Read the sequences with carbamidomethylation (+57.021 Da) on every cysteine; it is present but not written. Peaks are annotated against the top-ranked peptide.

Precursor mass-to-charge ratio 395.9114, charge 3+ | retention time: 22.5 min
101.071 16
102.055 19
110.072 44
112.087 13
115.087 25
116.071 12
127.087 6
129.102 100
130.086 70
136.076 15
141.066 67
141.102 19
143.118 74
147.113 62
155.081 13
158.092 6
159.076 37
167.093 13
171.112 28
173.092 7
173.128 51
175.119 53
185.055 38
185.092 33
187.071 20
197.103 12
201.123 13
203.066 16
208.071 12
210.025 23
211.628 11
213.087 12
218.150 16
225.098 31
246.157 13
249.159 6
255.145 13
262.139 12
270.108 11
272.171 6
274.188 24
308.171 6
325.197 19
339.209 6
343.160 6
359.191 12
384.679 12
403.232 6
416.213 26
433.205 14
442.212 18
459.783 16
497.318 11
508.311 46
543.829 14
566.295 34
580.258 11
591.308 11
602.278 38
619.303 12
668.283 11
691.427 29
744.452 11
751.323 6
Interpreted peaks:
175.119  y1
272.171  y2
497.318  y4
249.159  y4++
691.427  y6
459.783  y8++
508.311  y9++
339.209  y9+++
543.829  y10++
171.112  b2
158.092  y1-NH3
255.145  y2-NH3
143.118  a2
325.197  int(PAR)
112.087  imm. R-NH3
What it could be:
1. VAPARPPPKPR 0.99
Chemical formula: C54H92N18O12 | Calculated mass: 1184.7142 Da | Mass error: -1.5 ppm | Intensity explained: 24% | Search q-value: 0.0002 | Source protein: Neurabin-2 (Ppp1r9b, Q6R891) | Neutral mass: 1184.712 Da | Residues the ladder does not order: A4-R5, P8-K9

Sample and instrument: The specimen is from Mus musculus. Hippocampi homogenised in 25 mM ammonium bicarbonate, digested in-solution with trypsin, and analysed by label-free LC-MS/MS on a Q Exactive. Recorded for this sample: strain: C57BL/6J; material: hippocampus; time: 7 days after status epilepticus induction. The proteins had been digested by trypsin. MS instrument: Q Exactive.